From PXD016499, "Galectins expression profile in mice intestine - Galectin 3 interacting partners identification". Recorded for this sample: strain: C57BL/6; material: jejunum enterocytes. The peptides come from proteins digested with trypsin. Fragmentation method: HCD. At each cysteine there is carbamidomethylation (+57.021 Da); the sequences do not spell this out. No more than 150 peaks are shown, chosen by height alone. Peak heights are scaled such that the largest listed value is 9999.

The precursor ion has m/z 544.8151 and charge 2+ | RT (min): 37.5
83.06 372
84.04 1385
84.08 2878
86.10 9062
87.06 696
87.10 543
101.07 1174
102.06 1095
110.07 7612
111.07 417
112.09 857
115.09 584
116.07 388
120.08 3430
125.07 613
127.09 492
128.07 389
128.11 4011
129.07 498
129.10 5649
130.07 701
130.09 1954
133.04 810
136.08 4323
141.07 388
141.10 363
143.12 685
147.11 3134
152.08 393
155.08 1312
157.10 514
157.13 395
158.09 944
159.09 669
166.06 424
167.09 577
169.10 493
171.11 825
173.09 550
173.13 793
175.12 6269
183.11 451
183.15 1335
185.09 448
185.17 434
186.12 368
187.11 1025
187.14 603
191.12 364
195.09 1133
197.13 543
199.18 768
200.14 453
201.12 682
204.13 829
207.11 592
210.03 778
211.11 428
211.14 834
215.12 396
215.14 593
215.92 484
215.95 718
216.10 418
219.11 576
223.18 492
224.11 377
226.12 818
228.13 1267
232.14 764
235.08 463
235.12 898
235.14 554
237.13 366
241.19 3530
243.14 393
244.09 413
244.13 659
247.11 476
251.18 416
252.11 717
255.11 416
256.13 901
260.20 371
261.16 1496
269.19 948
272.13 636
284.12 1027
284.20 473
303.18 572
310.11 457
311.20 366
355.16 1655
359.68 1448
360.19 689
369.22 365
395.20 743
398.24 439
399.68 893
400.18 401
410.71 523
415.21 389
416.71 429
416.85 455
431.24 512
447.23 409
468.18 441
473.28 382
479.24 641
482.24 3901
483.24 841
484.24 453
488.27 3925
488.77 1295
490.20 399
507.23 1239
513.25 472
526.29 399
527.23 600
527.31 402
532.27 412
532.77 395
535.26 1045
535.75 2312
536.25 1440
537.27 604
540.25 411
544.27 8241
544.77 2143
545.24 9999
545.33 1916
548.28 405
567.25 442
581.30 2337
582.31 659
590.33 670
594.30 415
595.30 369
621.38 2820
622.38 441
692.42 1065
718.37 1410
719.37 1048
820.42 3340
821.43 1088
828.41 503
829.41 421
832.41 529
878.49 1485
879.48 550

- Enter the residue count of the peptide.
  The peptide has 10 residues.

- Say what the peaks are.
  {"84.04": "immonium E-H2O", "86.10": "immonium L/I", "87.10": "immonium L/I iso1", "102.06": "immonium E", "110.07": "immonium H", "111.07": "immonium H iso1", "112.09": "immonium R-NH3", "158.09": "y1-NH3", "175.12": "y1", "183.15": "a2", "211.14": "b2", "284.12": "PGE internal", "311.20": "y5 2+", "355.16": "PGEA internal", "488.27": "y9 2+", "488.77": "y9 2+ iso1", "621.38": "y5", "622.38": "y5 iso1", "692.42": "y6", "878.49": "y8"}

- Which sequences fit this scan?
  1) LPGEAPVIHR (very strong)

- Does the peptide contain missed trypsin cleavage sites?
  No missed sites.

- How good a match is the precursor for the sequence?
  Theory gives m/z 544.8142; the error is then +1.7 ppm.